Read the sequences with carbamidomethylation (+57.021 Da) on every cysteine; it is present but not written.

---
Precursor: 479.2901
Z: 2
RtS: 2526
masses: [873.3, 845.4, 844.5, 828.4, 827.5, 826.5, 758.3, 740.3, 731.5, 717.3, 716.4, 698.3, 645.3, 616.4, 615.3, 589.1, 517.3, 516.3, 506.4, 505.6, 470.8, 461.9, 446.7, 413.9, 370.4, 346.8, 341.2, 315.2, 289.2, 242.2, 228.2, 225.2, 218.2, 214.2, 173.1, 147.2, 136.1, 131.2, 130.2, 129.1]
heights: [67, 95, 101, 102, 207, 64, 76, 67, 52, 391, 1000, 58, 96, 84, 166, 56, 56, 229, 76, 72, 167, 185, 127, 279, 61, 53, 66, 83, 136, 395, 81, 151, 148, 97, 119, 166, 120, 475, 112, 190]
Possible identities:
#1 LQTVNLAAK	99%
Elemental formula: C42H76N12O13; Theoretical neutral mass: 956.5655 Da; Precursor error: +0.2 ppm; Bond coverage: 7 of 8; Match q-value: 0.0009; Organism: Danio rerio; Observed mass: 956.566 Da
Fragment matches: 716.4 y7; 242.2 b2; 717.3 y7 isotope; 413.9 y8-H2O(2+); 516.3 y5; 827.5 y8-NH3; 129.1 y1-H2O; 147.2 y1; 615.3 y6; 225.2 b2-NH3; 218.2 y2; 289.2 y3; 828.4 y8-NH3 isotope; 844.5 y8; 214.2 a2; 616.4 y6 isotope; 315.2 a3; 740.3 b7; 826.5 y8-H2O; 698.3 y7-H2O; 517.3 y5 isotope

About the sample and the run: Sample source (organism): Danio rerio. Conditions of this sample: material: extracellular vesicles. Proteolysis: trypsin. Fragment spectra were generated by HCD and measured on LTQ Orbitrap. The fragment scans are low resolution (about ±0.5 m/z).